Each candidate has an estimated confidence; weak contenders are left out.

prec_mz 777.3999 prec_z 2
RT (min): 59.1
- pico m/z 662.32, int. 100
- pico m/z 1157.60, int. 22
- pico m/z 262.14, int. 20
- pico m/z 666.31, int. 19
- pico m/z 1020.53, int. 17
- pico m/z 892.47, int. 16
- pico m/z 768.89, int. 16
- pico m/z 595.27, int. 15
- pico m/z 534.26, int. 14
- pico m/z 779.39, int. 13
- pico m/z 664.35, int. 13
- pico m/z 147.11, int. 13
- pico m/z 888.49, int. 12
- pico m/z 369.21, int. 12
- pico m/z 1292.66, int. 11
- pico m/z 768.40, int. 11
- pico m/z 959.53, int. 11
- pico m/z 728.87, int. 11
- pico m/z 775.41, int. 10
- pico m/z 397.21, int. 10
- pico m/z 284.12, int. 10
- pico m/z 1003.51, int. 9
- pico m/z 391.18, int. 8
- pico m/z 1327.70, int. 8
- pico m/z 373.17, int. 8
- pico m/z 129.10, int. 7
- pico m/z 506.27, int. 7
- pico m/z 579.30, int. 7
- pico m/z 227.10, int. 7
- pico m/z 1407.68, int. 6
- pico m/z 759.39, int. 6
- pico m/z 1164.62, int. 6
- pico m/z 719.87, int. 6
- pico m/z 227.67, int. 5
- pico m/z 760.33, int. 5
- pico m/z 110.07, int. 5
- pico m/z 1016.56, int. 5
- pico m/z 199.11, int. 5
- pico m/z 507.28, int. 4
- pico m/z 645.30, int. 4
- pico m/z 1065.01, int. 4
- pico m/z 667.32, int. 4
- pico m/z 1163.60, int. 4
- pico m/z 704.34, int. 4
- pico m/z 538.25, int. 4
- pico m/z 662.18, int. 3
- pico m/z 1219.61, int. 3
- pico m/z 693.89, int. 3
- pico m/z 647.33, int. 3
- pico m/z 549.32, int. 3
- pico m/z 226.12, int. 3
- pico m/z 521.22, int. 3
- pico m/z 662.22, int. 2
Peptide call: PEGLHQLLAGFEDK
Estimated confidence: 99%
Chemical formula: C70H108N18O22 | Theoretical neutral mass: 1552.7886 Da | Bond coverage: 13 of 13 | Order not fixed by the main ion series: none
Labelled peaks:
| m/z | ion |
|---|---|
| 662.32 | b6 |
| 1157.60 | y10 |
| 262.14 | y2 |
| 666.31 | y6 |
| 1020.53 | y9 |
| 892.47 | y8 |
| 768.89 | p-NH3^2 |
| 595.27 | y5 |
| 534.26 | b5 |
| 779.39 | y7 |
| 664.35 | y12^2 |
| 147.11 | y1 |
| 888.49 | b8 |
| 369.21 | a4 |
| 1292.66 | b12 |
| 768.40 | p-H2O^2 |
| 959.53 | b9 |
| 728.87 | y13^2 |
| 775.41 | b7 |
| 397.21 | b4 |
| 284.12 | b3 |
| 1003.51 | y9-NH3 |
| 391.18 | y3 |
| 1327.70 | y12 |
| 373.17 | y3-H2O |
| 129.10 | y1-H2O |
| 506.27 | a5 |
| 579.30 | y10^2 |
| 227.10 | b2 |
| 1407.68 | b13 |
| 719.87 | y13-H2O^2 |
| 110.07 | Imm-H |
| 1016.56 | b10 |
| 199.11 | a2 |
| 645.30 | b6-NH3 |
| 704.34 | b13^2 |
| 538.25 | y4 |
| 521.22 | y4-NH3 |

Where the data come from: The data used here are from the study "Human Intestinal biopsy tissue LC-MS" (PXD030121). The analysed material came from Homo sapiens. Experimental condition: material: colon biopsy tissue; clinical group: severe ulcerative colitis; treatment: none (no infliximab history). The sample was digested using trypsin. Instrument = Orbitrap Exploris 480; fragmentation = HCD.